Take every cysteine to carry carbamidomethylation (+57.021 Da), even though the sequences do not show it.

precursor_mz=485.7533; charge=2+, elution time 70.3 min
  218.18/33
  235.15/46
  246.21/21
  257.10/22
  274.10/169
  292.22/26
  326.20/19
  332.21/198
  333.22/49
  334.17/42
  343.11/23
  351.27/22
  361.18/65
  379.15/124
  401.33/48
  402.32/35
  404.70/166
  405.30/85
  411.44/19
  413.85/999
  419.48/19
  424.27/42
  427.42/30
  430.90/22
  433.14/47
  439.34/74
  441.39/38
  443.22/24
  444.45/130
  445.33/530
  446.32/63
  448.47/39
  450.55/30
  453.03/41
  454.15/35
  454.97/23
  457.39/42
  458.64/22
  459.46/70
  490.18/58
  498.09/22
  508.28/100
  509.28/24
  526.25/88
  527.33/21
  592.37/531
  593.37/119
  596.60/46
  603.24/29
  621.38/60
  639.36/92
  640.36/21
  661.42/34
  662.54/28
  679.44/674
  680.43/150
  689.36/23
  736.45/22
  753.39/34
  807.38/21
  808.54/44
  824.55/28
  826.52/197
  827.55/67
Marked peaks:
218.18 → y2
274.10 → b3-H2O
292.22 → b3
332.21 → y3
361.18 → b4-H2O
379.15 → b4
413.85 → y7^2+
445.33 → y4
446.32 → y4 isotope
508.28 → b5-H2O
509.28 → b5-H2O isotope
526.25 → b5
527.33 → b5 isotope
592.37 → y5
593.37 → y5 isotope
621.38 → b6-H2O
639.36 → b6
640.36 → b6 isotope
661.42 → y6-H2O
679.44 → y6
680.43 → y6 isotope
736.45 → b7-NH3
753.39 → b7
807.38 → b8-NH3
808.54 → y7-H2O
824.55 → b8
826.52 → y7
827.55 → y7 isotope
Best candidate: GSFSFLNAK
Confidence in the match: 99%
Molecular formula: C45H67N11O13
Theoretical neutral mass: 969.4920 Da
Matched intensity: 75%
Bond coverage: 7 of 8
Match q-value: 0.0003
Protein: DHH family phosphoesterase (mhp006, Q602E4)
Protein's organism: Mesomycoplasma hyopneumoniae
Order not shown by the fragments: G1-S2

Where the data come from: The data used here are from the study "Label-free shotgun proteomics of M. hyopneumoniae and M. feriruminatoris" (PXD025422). The study's record names Mesomycoplasma hyopneumoniae 232 and Mycoplasma feriruminatoris. Whole-proteome label-free shotgun comparison of a slow-growing mycoplasma (M. hyopneumoniae) and a fast-growing one (M. feriruminatoris) to study proteome features linked to growth rate. Cells of each species were grown in their own medium, lysed with urea or SDS buffer, with two biological replicates per condition and species. Sample conditions: strain: 232; material: cells; medium: Hayflick medium without glucose with 0.5% sodium pyruvate; time: 48 h growth. Cleavage enzyme: trypsin. Acquisition: CID on LTQ Orbitrap Velos. Low-resolution MS/MS; allow 0.5 m/z on fragment masses.